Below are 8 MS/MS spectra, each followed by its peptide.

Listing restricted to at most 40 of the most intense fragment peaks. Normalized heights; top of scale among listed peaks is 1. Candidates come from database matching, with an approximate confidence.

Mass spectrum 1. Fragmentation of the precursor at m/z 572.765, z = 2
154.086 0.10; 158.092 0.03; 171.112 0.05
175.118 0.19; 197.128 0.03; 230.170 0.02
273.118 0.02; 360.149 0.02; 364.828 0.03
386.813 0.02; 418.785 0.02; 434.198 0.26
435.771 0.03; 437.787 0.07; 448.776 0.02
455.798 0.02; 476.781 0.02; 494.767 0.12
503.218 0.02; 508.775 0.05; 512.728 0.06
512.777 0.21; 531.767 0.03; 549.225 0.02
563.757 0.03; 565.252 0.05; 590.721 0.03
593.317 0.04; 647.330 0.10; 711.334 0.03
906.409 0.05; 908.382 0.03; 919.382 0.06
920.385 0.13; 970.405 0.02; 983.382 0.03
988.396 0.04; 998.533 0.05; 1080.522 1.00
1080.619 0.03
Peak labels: y1 175.118, y4 434.198, y5 549.225, b4 711.334, b7 970.405, y1-NH3 158.092, y2-NH3 273.118, y3-NH3 360.149, b4-CH4SO 647.330, b7-CH4SO 906.409, parent-H2O^2 563.757
Match: [+304.2071]-SGM[+15.9949]DGSDR
Confidence: 90%
Species: Mus musculus

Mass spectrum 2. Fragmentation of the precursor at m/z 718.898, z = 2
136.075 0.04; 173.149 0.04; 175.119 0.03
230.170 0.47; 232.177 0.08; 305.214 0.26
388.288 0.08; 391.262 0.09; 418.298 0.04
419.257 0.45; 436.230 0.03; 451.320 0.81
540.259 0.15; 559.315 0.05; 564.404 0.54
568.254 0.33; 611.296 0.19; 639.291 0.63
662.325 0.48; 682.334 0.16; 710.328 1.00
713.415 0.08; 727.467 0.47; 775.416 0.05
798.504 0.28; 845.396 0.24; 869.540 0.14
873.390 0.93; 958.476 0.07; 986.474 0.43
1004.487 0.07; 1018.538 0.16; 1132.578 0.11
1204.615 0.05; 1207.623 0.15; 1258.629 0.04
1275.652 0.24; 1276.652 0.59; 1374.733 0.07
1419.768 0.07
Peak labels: y1 451.320, y2 564.404, y3 727.467, y4 798.504, y5 869.540, y6 1018.538, b1 419.257, b2 568.254, b3 639.291, b4 710.328, b5 873.390, b6 986.474, a1 391.262, a2 540.259, a3 611.296, a4 682.334, a5 845.396, a6 958.476, Imm-Y 136.075, whole tag 305.214
Match: [+304.2071]-NC[+45.9877]AAYLK[+304.2071]
Confidence: 90%

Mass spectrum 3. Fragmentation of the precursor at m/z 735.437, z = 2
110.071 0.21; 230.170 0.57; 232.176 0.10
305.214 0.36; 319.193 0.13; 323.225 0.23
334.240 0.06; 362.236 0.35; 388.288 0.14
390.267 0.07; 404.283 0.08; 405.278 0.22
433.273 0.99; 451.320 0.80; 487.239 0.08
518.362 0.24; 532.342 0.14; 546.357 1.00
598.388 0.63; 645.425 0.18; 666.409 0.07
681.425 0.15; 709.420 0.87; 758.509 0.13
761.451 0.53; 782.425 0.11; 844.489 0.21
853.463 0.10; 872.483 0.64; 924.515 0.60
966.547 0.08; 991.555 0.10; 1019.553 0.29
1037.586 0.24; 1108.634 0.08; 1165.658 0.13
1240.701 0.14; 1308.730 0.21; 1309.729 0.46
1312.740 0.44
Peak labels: y1 451.320, y2 598.388, y3 761.451, y4 924.515, y6 1108.634, b1 362.236, b2 433.273, b3 546.357, b4 709.420, b5 872.483, b6 1019.553, a1 334.240, a2 405.278, a3 518.362, a4 681.425, a5 844.489, a6 991.555, whole tag 305.214
Match: [+304.2071]-GAIYYFK[+304.2071]
Confidence: 99%

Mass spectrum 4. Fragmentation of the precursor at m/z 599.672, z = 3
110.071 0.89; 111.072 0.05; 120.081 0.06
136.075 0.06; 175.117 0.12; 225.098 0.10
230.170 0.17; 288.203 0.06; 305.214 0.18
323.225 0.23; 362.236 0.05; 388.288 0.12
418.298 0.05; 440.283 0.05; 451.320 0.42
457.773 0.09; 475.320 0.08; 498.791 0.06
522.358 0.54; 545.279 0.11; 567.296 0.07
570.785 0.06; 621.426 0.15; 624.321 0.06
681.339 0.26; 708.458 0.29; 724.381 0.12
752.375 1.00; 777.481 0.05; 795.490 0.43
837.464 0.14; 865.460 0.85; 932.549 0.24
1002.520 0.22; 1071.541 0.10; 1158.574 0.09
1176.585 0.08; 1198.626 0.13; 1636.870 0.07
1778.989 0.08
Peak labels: y1 451.320, y2 522.358, y3 621.426, y4 708.458, y5 795.490, y6 932.549, b1 362.236, b2 475.320, b3 624.321, b4 681.339, b5 752.375, b6 865.460, b7 1002.520, b8^2 545.279, b9 1176.585, y5-H2O 777.481, y6-H2O^2 457.773, b8-H2O 1071.541, b9-H2O 1158.574, a5 724.381, a6 837.464, internal-HS 225.098, Imm-H 110.071, whole tag 305.214
Match: [+304.2071]-GLC[+45.9877]GAIHSSVAK[+304.2071]
Confidence: 90%
Species: Mus musculus

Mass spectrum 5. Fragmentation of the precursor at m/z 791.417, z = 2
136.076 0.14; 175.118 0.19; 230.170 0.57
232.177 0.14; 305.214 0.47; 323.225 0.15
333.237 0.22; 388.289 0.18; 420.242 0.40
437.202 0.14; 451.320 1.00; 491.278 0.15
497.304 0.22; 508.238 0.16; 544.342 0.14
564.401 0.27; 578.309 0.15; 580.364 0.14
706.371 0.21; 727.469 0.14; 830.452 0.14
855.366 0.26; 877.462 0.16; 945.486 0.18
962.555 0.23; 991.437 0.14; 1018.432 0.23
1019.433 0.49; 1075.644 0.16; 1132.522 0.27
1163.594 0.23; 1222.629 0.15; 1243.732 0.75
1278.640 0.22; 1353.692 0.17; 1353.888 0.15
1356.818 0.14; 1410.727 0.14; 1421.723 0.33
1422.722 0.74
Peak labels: y1 451.320, y2 564.401, y3 727.469, b1 420.242, b2 491.278, b3 578.309, b4 706.371, b5 855.366, b6 1018.432, Imm-Y 136.076, whole tag 305.214
Match: [+304.2071]-DASQC[+45.9877]YIK[+304.2071]
Confidence: 90%
Species: Mus musculus

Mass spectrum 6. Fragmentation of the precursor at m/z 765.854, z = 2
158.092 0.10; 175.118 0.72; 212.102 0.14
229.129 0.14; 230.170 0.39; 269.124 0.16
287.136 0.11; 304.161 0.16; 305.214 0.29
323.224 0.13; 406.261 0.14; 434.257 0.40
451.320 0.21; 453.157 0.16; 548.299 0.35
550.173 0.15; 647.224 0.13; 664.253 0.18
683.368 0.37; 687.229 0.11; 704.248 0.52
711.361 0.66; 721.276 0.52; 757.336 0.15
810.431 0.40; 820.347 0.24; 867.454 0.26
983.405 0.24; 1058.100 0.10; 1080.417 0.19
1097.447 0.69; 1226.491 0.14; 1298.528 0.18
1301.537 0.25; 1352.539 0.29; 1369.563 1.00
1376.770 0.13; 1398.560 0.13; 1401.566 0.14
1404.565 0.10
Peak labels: y1 175.118, y2 304.161, y3 453.157, y5 664.253, y6 721.276, y7 820.347, y8 983.405, y9 1097.447, b1 434.257, b2 548.299, b3 711.361, b4 810.431, b5 867.454, y1-NH3 158.092, y2-NH3 287.136, y4-NH3 550.173, y5-NH3 647.224, y6-NH3 704.248, y9-NH3 1080.417, a1 406.261, a3 683.368, parent-NH3^2 757.336, internal-PN 212.102, internal-GPN 269.124, whole tag 305.214
Match: [+304.2071]-ENYVGPNC[+45.9877]ER
Confidence: 90%
Species: Mus musculus

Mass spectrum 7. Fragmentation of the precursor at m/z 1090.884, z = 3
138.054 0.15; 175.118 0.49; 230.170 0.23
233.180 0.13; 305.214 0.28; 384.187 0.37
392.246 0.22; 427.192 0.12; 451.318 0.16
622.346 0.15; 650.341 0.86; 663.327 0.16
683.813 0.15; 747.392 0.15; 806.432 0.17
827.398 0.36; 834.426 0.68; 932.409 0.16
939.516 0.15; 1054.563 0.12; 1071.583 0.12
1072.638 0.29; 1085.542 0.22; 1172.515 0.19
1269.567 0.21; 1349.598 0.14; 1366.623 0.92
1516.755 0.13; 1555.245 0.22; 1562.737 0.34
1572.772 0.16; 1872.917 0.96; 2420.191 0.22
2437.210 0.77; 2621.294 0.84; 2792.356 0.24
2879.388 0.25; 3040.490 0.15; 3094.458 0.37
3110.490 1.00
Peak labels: y1 175.118, y9 827.398, y12 1172.515, y13 1269.567, y14 1366.623, y14^2 683.813, y16 1562.737, y19 1872.917, y25 2437.210, y27 2621.294, y29 2792.356, y30 2879.388, b1 392.246, b4 650.341, b5 747.392, b6 834.426, y3-NH3 384.187, y14-NH3 1349.598, y25-NH3 2420.191, a4 622.346, a6 806.432, internal-PSGGGA 427.192, whole tag 305.214
Match: [+304.2071]-SSGNPSPPALGEGPRPVPPPC[+45.9877]VPSGGGAPER
Confidence: 90%
Species: Mus musculus

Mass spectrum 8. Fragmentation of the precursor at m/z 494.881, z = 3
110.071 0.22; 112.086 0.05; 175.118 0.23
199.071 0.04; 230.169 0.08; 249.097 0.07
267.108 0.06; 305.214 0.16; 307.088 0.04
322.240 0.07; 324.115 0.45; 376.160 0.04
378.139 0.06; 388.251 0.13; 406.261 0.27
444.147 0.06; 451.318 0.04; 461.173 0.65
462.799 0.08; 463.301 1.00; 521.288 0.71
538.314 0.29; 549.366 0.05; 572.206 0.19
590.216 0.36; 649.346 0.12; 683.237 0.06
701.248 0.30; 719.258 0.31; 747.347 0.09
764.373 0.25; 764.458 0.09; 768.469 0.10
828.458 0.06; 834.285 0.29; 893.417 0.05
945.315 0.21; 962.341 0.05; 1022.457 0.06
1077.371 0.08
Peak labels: y1 175.118, y2 324.115, y3 461.173, y4 590.216, y5 719.258, y6 834.285, y7 962.341, y8 1077.371, b1 406.261, b2 521.288, b3 649.346, b4 764.373, b5 893.417, b6 1022.457, y2-NH3 307.088, y3-NH3 444.147, y4-H2O 572.206, y5-H2O 701.248, y7-NH3 945.315, b4-NH3 747.347, internal-EH-H2O 249.097, internal-EH 267.108, Imm-H 110.071, Imm-R-NH3 112.086, whole tag 305.214
Match: [+304.2071]-TDQDEEHC[+45.9877]R
Confidence: 90%

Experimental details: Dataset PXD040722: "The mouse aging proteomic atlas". The sample analysed here came from Mus musculus. Peptides were generated by digestion with trypsin. MS used: Orbitrap Fusion Lumos.